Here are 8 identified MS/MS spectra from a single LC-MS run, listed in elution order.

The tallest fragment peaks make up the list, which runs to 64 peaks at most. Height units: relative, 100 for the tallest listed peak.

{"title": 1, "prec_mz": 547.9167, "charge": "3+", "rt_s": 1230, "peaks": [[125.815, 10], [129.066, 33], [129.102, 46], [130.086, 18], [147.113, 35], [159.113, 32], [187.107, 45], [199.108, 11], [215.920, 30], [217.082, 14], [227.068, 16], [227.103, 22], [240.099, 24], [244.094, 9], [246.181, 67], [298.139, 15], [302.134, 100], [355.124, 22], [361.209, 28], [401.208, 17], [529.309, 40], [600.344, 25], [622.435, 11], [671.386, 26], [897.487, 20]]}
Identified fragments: 147.113 y1; 529.309 y4; 600.344 y5; 671.386 y6; 897.487 y8; 129.102 y1-H2O; 130.086 y1-NH3; 240.099 b2-H2O; 355.124 b3-H2O; 298.139 internal PEA
Leading candidate: EQDEQDPEAAPERK
ID confidence: 90%
Mass error: +0.3 ppm; Matched intensity: 38%; Cleavages seen: 5 of 13; Precursor neutral mass: 1640.728 Da; Residues the ladder does not order: E1-D6, P7-E8, P11-R13

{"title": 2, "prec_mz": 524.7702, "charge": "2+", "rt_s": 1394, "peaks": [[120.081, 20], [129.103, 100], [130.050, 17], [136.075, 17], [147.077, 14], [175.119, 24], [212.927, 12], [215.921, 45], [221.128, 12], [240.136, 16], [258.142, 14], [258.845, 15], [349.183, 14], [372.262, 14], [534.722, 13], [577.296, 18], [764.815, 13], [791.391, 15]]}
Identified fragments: 175.119 y1; 349.183 y3; 577.296 y5; 791.391 y7; 258.142 b2; 240.136 b2-H2O
Leading candidate: KEVDLDSSR
ID confidence: 90%
Mass error: +5.9 ppm; Matched intensity: 26%; Cleavages seen: 4 of 8; Precursor neutral mass: 1047.526 Da; Residues the ladder does not order: K1-E2, V3-D4, L5-D6

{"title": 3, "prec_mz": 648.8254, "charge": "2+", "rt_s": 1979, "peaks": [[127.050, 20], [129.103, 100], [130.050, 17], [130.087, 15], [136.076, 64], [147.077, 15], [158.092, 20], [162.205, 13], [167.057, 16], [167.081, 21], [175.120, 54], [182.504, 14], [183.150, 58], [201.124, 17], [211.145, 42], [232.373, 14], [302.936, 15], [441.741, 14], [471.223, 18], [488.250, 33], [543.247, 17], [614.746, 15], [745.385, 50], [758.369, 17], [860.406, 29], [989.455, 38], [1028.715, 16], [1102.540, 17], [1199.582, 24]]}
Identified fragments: 175.120 y1; 488.250 y4; 745.385 y7; 860.406 y8; 989.455 y9; 1102.540 y10; 1199.582 y11; 158.092 y1-NH3; 471.223 y4-NH3
Leading candidate: PPLEDGTVPSER
ID confidence: 99%
Mass error: +0.4 ppm; Matched intensity: 35%; Cleavages seen: 7 of 11; Precursor neutral mass: 1295.636 Da; Residues the ladder does not order: G6-V8, P9-E11

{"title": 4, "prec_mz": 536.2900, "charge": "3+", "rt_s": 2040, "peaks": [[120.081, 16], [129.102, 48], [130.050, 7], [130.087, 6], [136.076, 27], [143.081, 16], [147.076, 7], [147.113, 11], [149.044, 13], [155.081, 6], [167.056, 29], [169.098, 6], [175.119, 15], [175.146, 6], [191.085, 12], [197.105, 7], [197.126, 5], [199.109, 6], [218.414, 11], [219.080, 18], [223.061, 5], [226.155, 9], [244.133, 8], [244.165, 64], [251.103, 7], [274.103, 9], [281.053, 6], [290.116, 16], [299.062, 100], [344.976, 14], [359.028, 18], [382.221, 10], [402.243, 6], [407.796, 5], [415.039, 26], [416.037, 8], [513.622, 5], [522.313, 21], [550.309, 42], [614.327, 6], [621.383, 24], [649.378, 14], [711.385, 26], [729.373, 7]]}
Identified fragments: 147.113 y1; 244.165 y2; 729.373 y7; 382.221 b4; 550.309 b6; 649.378 b7; 129.102 y1-H2O; 130.087 y1-NH3; 226.155 y2-H2O; 197.105 b2-NH3; 522.313 a6; 621.383 a7; 274.103 internal TGD
Leading candidate: GRPAPAVQTGDVVDPK
ID confidence: 90%
Mass error: +0.4 ppm; Matched intensity: 37%; Cleavages seen: 6 of 15; Precursor neutral mass: 1605.848 Da; Residues the ladder does not order: G1-A4, P5-A6, Q8-T9, G10-D14

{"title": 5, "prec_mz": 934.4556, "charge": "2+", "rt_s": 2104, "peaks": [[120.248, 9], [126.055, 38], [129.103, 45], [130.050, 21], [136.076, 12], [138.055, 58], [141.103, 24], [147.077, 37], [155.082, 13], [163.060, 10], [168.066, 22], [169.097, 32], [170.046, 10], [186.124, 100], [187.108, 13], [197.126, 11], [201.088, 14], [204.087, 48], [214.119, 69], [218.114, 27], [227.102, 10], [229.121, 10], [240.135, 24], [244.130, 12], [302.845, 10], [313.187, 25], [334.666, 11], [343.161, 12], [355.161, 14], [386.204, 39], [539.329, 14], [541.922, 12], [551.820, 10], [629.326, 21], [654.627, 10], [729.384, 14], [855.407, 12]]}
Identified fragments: 147.077 y1; 218.114 y2; 386.204 y4; 629.326 y6; 214.119 b2; 313.187 b3; 130.050 y1-NH3; 201.088 y2-NH3; 186.124 a2; 141.103 internal PA-CO; 155.082 internal GP; 169.097 internal PA; 229.121 internal VE; 240.135 internal PAA; 244.130 internal KD; 343.161 internal VEN; 355.161 internal DPAA
Leading candidate: NVVENEDSGPVVKDPAAQ
ID confidence: 90%
Mass error: +0.4 ppm; Matched intensity: 57%; Cleavages seen: 6 of 17; Precursor neutral mass: 1866.897 Da; Residues the ladder does not order: N1-V2, E4-V12, K13-D14, P15-A16

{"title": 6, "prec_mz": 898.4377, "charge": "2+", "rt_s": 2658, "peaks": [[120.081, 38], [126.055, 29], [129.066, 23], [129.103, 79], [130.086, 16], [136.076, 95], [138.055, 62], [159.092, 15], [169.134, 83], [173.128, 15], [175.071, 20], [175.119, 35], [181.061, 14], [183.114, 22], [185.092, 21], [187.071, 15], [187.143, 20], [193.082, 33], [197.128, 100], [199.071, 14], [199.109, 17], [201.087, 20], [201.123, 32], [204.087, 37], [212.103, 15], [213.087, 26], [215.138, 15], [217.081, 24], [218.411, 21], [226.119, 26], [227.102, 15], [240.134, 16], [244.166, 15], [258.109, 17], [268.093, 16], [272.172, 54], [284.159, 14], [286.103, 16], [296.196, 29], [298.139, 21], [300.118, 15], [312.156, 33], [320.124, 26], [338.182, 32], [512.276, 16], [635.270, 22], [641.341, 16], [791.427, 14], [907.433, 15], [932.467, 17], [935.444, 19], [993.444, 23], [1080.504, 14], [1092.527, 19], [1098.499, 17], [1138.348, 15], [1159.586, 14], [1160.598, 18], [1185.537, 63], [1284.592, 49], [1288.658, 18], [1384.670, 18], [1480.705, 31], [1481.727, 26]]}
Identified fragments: 193.082 y2; 935.444 y9; 1098.499 y10; 1185.537 y11; 1284.592 y12; 1480.705 y14; 201.123 b2; 512.276 b5; 175.071 y2-H2O; 1080.504 y10-H2O; 183.114 b2-H2O; 298.139 b3-H2O; 173.128 a2; 258.109 internal GAE; 296.196 internal PVV; 300.118 internal SDP; 312.156 internal DPV; 136.076 Y immonium
Leading candidate: ISDPVVSYRETVGAESS
ID confidence: 85%
Lower-ranked matches: another sequence or form 15%
Mass error: -1.5 ppm; Matched intensity: 31%; Cleavages seen: 7 of 16; Precursor neutral mass: 1794.861 Da; Residues the ladder does not order: I1-S2, P4-V5, R9-E15

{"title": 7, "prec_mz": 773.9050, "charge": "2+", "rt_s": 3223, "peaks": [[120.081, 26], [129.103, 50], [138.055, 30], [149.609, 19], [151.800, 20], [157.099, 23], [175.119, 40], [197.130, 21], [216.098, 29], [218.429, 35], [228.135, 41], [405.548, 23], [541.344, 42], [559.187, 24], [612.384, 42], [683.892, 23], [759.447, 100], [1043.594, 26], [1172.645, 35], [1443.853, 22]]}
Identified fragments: 175.119 y1; 541.344 y5; 612.384 y6; 759.447 y7; 1043.594 y10; 1172.645 y11; 157.099 b2; 228.135 b3; 129.103 a2; 197.130 internal PV; 120.081 F immonium
Leading candidate: GVAM(ox)EGNIFAPVVAR
ID confidence: 99%
Mass error: -1.2 ppm; Matched intensity: 66%; Cleavages seen: 8 of 14; Precursor neutral mass: 1545.795 Da; Residues the ladder does not order: G1-V2, G6-I8, P11-A14

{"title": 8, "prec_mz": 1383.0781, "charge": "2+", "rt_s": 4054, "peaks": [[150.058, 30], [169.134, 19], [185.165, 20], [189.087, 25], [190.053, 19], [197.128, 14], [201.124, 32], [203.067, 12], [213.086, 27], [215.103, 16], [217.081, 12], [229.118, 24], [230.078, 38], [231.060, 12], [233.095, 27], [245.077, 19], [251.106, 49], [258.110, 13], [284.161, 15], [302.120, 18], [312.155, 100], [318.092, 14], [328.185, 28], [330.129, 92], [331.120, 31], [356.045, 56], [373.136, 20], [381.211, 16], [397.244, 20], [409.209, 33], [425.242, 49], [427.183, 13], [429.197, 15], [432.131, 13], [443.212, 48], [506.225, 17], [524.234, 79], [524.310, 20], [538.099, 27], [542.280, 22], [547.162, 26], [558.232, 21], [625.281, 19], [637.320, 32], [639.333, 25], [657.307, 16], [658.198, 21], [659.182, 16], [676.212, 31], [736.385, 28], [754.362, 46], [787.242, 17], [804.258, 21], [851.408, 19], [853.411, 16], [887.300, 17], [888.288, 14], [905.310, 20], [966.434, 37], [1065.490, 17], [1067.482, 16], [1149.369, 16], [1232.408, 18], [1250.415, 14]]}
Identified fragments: 150.058 y1; 251.106 y2; 230.078 b2; 432.131 b4; 547.162 b5; 676.212 b6; 804.258 b7; 905.310 b8; 1149.369 b10; 1250.415 b11; 233.095 y2-H2O; 658.198 b6-H2O; 659.182 b6-NH3; 787.242 b7-NH3; 887.300 b8-H2O; 888.288 b8-NH3; 1232.408 b11-H2O; 312.155 internal DPV; 318.092 internal DSD; 328.185 internal VDI; 330.129 internal VDD; 373.136 internal DEQ; 409.209 internal PDPV; 425.242 internal PVDI; 427.183 internal DPVD; 429.197 internal VDDV; 443.212 internal DIVD; 524.234 internal PDPVD; 524.310 internal PVDIV; 637.320 internal PDPVDI; 639.333 internal PVDIVD
Leading candidate: NDSDDEQTEDTPDPVDIVDDVLSTM
ID confidence: 90%
Mass error: +0.9 ppm; Matched intensity: 57%; Cleavages seen: 10 of 24; Precursor neutral mass: 2764.142 Da; Residues the ladder does not order: N1-D2, S3-D4, E9-D10, P12-S23

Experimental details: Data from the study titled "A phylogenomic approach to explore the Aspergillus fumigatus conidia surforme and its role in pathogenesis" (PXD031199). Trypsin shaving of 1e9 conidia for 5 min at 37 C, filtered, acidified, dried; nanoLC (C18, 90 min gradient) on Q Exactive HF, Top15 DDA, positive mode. Sample details: material: conidial surface peptides (trypsin shaving); medium: potato dextrose agar. The protease used was trypsin. Instrument used: Q Exactive HF.